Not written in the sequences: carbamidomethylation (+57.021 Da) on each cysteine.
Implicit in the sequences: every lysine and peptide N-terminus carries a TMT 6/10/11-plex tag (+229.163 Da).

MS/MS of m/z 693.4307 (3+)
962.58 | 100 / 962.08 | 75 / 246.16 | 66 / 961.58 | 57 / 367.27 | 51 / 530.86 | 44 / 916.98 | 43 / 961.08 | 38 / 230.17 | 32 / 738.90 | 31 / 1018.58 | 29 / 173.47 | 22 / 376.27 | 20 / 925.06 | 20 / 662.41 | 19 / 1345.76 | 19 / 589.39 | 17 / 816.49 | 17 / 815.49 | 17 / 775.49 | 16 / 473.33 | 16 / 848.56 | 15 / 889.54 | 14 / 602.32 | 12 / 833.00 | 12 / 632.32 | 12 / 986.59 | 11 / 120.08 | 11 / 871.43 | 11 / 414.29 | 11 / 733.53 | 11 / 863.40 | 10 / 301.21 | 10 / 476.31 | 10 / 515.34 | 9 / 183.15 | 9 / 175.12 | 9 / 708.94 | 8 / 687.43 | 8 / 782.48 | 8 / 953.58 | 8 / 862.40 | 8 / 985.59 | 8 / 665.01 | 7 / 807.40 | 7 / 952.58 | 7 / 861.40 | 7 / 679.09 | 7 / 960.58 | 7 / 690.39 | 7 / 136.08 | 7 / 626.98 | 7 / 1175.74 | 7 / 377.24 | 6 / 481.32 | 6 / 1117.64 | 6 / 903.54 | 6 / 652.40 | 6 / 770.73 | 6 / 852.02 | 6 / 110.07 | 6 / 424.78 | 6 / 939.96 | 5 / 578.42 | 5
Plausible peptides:
* ALTFLQN[Deamidated]VIDKK (confidence 99%)
PTMs: deamidation on N7; Formula: C88[13C]12H167N18[15N]3O25; Bonds covered: 11 of 11; Protein match: Large ribosomal subunit protein uL22 (CTHT_0067970, G0SGY1); Neutral mass: 2077.270 Da
Peak identities: 120.08: immonium F, 230.17: cleaved tag, 301.21: b1+, 367.27: y2++, 376.27: y1+, 414.29: b2+, 424.78: y3++, 481.32: y4++, 515.34: b3+, 530.86: y5++, 652.40: y7++, 662.41: b4+, 687.43: parent-H2O+++, 708.94: y8++, 733.53: y2+, 775.49: b5+, 782.48: y9++, 833.00: y10++, 848.56: y3+, 852.02: b11++, 889.54: y11++, 903.54: b6+, 1018.58: b7+, 1117.64: b8+, 1175.74: y6+, 1345.76: b10+

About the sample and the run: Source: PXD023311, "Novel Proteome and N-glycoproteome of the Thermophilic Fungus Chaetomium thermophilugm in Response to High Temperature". The biological source of the sample is Thermochaetoides thermophila. Sample details: strain: CGMCC 3.17990; material: mycelium; medium: CCM medium; time: 3 days growth; temperature: 30, 50 and 55 °C mixed in one TMT set; fraction: 4. The digestion used trypsin. The spectra come from Q Exactive Plus, and fragmentation was by HCD.